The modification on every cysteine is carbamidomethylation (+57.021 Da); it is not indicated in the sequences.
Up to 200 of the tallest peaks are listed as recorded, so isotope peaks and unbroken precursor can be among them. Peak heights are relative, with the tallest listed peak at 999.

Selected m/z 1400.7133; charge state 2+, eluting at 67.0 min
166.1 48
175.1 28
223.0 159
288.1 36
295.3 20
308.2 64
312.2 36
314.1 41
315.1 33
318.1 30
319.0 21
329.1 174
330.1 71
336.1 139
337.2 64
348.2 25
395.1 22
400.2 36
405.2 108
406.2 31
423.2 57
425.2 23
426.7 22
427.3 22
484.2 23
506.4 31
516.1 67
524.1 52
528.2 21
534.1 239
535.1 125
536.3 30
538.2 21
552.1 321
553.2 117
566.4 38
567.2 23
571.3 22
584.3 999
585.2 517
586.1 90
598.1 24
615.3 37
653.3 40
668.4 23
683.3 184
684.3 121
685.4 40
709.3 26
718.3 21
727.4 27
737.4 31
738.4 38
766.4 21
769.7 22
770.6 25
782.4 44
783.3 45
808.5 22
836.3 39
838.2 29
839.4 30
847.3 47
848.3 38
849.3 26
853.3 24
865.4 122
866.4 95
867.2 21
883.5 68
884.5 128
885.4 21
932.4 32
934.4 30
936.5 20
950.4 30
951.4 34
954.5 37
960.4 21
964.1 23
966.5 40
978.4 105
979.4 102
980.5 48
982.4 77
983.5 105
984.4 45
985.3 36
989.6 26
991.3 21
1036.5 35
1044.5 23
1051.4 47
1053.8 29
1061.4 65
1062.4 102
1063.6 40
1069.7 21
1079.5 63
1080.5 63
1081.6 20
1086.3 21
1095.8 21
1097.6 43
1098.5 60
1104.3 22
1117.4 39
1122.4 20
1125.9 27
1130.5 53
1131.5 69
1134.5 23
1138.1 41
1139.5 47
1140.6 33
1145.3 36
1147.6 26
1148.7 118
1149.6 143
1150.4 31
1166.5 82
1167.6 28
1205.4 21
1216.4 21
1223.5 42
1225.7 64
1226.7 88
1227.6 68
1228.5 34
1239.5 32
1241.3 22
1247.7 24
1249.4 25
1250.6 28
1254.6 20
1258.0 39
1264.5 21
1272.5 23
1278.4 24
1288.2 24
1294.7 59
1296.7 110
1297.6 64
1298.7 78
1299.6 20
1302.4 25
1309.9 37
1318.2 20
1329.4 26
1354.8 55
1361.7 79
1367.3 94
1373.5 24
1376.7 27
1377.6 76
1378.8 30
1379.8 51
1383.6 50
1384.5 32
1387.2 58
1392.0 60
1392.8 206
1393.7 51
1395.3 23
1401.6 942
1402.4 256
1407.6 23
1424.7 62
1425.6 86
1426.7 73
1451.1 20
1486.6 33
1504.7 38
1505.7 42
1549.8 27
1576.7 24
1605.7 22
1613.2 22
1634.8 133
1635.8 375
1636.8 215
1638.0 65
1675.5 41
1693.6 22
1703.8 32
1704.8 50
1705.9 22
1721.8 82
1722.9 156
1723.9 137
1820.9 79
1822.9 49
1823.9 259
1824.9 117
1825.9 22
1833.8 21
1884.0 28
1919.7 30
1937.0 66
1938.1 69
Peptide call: (+27.99)-HGLSEPSEITSPIQAQDVTVVPSAPGR (probable, 90%)
Formula: C120H194N34O43
Precursor error: +2.9 ppm
Bonds covered: 19 of 26
Protein match: Myomesin-2 (MYOM2, P54296)
Species: Homo sapiens
Measured neutral mass: 2799.412 Da
Fragment annotation: y1 = 175.1 | y3 = 329.1 | y4 = 400.2 | y6 = 584.3 | y7 = 683.3 | y8 = 782.4 | y9 = 883.5 | y10 = 982.4 | y11 = 1097.6 | y12 = 1225.7 | y13 = 1296.7 | y14 = 1424.7 | y16 = 1634.8 | y17 = 1721.8 | y18 = 1822.9 | b2 = 223.0 | b3 = 336.1 | b4 = 423.2 | b5 = 552.1 | b9 = 978.4 | b11 = 1166.5 | b13 = 1376.7 | b14 = 1504.7 | b16 = 1703.8 | y11-NH3 = 1080.5 | y17-NH3 = 1704.8 | b3-H2O = 318.1 | b4-H2O = 405.2 | b5-H2O = 534.1 | b7-H2O = 718.3 | b8-H2O = 847.3 | b9-H2O = 960.4 | b10-H2O = 1061.4 | b10-NH3 = 1062.4 | b14-H2O = 1486.6 | a4 = 395.1 | a9 = 950.4 | a10 = 1051.4 | b8 or y9-H2O = 865.4 | b4-H2O isotope = 406.2 | b5 isotope = 553.2 | y6 isotope = 585.2 | b10-NH3 isotope = 1063.6 | y11-NH3 isotope = 1081.6 | b11 isotope = 1167.6 | y13 isotope = 1297.6 | b14 isotope = 1505.7 | y17-NH3 isotope = 1705.9

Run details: The biological material was derived from Homo sapiens. Conditions of this sample: material: skeletal muscle biopsy; clinical group: healthy (no neuromuscular disorder); extract: whole tissue protein lysate, tryptic digest. The digest was prepared with trypsin. Spectra were recorded on Orbitrap Fusion Lumos using HCD fragmentation. Fragment tolerance: 0.5 m/z.